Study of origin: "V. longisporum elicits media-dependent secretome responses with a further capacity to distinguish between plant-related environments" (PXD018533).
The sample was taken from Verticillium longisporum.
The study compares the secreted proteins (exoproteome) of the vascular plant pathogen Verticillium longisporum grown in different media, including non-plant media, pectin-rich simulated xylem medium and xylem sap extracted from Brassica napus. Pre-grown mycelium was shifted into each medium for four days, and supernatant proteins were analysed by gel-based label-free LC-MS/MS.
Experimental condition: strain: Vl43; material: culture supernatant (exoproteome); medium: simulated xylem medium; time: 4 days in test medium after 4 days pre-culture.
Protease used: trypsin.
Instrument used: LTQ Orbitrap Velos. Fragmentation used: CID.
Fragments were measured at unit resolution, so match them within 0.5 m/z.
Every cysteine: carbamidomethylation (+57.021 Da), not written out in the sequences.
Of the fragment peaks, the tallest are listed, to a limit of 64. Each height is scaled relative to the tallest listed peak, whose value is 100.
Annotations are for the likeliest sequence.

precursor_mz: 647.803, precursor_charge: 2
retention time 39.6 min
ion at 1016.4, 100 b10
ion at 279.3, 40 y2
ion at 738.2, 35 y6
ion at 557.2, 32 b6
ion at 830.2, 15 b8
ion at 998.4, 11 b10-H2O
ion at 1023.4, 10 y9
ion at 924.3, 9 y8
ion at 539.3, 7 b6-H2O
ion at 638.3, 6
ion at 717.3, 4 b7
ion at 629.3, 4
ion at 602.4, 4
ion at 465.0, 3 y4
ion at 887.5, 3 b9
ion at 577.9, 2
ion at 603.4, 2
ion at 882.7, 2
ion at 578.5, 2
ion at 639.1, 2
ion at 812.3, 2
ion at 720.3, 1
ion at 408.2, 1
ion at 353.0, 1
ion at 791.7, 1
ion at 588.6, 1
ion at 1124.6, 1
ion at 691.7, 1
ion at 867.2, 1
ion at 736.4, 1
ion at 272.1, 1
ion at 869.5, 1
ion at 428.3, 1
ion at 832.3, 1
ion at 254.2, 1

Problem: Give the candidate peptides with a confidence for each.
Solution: AVTVGECLGEPY
Estimated probability: 99%